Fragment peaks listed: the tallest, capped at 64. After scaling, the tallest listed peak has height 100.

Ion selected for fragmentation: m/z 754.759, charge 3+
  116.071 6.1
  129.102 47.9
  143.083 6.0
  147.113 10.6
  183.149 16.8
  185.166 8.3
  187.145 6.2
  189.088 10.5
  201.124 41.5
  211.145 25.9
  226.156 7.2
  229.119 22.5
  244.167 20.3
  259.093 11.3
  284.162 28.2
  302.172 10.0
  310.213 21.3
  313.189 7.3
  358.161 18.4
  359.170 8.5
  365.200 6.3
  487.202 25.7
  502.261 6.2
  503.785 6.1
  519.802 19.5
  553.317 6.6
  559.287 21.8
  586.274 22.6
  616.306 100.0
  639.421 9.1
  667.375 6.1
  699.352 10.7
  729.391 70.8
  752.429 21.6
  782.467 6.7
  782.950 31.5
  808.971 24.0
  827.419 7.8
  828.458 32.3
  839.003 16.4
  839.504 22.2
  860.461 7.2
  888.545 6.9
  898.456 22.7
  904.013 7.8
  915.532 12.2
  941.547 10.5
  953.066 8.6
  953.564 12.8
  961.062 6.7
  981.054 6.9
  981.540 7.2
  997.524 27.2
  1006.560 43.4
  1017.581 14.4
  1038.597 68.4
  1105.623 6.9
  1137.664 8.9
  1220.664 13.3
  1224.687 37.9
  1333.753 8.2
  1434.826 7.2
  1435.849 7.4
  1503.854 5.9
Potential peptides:
- DLEEVLQAVKVPLVIGGSGNPK 0.90
Modified residues: none
Elemental formula: C101H172N26O32
Matched intensity: 73%
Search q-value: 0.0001
Protein: Acetyl-CoA decarbonylase/synthase complex subunit delta (cdhD, Q6LYL0)
Neutral mass: 2261.255 Da
Stretches of unproven order: D1-L2, S18-N20
Peak identities:
m/z 616.306: y(7)
m/z 729.391: y(8)
m/z 1038.597: y(11)
m/z 129.102: y(1)-H2O
m/z 201.124: a(2)
m/z 1224.687: b(11)
m/z 828.458: y(9)
m/z 997.524: b(9)
m/z 211.145: internal-PL
m/z 487.202: b(4)
m/z 898.456: b(8)
m/z 586.274: b(5)
m/z 229.119: b(2)
m/z 839.504: y(17)++ M+1
m/z 559.287: y(6)
m/z 310.213: internal-VPL
m/z 244.167: y(2)
m/z 519.802: y(11)++
m/z 358.161: b(3)
m/z 183.149: internal-PL-CO
m/z 839.003: y(17)++
m/z 1017.581: y(20)++
m/z 953.564: y(19)++ M+1
m/z 915.532: b(18)-H2O++
m/z 259.093: internal-EE
m/z 699.352: b(6)
m/z 147.113: y(1)
m/z 941.547: y(10)
m/z 1137.664: y(12)
m/z 953.066: y(19)++
m/z 827.419: b(7)
m/z 313.189: internal-LQA
m/z 226.156: y(2)-H2O
m/z 1434.826: b(13)
m/z 888.545: y(18)++
m/z 782.467: y(16)++
m/z 365.200: y(8)++
m/z 502.261: y(5)

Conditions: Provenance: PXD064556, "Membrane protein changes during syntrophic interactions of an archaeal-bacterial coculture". Organisms in this study: Nitratidesulfovibrio vulgaris str. Hildenborough and Methanococcus maripaludis S2. Recorded for this sample: treatment: monoculture; material: whole cells; medium: CCMA medium, anaerobic, 37 °C; time: stationary phase. For digestion, trypsin was used. Fragment spectra were generated by HCD and measured on Orbitrap Exploris 480.